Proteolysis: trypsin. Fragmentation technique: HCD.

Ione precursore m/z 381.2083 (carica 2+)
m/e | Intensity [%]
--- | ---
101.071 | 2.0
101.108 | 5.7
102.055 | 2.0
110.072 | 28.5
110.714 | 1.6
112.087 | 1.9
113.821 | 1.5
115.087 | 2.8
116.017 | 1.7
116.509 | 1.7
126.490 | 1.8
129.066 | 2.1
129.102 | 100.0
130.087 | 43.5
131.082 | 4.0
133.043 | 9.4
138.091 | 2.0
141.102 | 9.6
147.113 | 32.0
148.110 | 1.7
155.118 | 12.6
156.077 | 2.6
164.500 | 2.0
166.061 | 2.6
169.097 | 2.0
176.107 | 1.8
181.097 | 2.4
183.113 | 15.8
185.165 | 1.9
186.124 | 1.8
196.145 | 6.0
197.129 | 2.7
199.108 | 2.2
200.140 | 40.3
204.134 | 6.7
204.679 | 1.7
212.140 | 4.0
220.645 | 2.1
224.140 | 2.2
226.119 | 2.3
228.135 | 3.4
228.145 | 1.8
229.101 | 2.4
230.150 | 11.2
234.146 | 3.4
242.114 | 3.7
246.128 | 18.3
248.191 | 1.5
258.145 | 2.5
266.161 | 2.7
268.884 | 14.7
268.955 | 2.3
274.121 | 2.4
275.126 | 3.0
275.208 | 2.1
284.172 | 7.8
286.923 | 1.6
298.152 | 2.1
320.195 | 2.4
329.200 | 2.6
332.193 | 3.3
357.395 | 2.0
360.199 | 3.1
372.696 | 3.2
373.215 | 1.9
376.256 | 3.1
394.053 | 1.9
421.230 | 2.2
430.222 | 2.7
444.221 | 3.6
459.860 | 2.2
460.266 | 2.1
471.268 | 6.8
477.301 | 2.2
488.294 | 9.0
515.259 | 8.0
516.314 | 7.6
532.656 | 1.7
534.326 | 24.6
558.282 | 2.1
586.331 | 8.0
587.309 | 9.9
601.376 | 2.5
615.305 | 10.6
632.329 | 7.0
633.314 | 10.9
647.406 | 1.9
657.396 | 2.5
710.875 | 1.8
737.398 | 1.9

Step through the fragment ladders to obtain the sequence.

The 2+ precursor at m/z 381.2083 corresponds to a neutral mass of 760.402 Da.

y ladder, read from the C-terminal end, beginning with water plus a proton (19.018):
y1 147.113: +128.095 = K
y2 204.134: +57.021 = G
y? 332.193: +128.059 = a mass that would fit Q, or A + G
y? 488.294: +156.101 = R
y? 601.376: +113.082 = L/I
Taking the last y ion from MH+ leaves 160.03 = C(+57.02)

b ions: N-terminus first, starting mass one proton (1.007):
b2 274.121: +273.114 = a mass that would fit C(+57.02) + L/I, or S + W
b3 430.222: +156.101 = R
b? 558.282: +128.060 = a mass that would fit Q, or A + G
b? 615.305: +57.023 = G
Delta mass, final b ion to full peptide (MH+ minus water): 128.09 = K

These singly charged ions give only part of the sequence: C[Carbamidomethyl]LR[gap 128.060]GK. Any L could be I.

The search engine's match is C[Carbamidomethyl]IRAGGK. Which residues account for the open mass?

128.060: AG, 128.059 by calculation
Calculated mass 760.401 Da; observed 760.402 Da.

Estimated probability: 0.98
Matched peaks: 129.102 = y1-18; 130.087 = y1-17; 147.113 = y1; 246.128 = a2; 615.305 = b6; 587.309 = a6; 133.043 = a1; 488.294 = y5; 471.268 = y5-17; 204.134 = y2; 101.108 = immonium K; 332.193 = y4; 372.696 = p-17^2+; 430.222 = b3; 601.376 = y6; 274.121 = b2; 558.282 = b5; 112.087 = immonium R-17; 186.124 = y2-18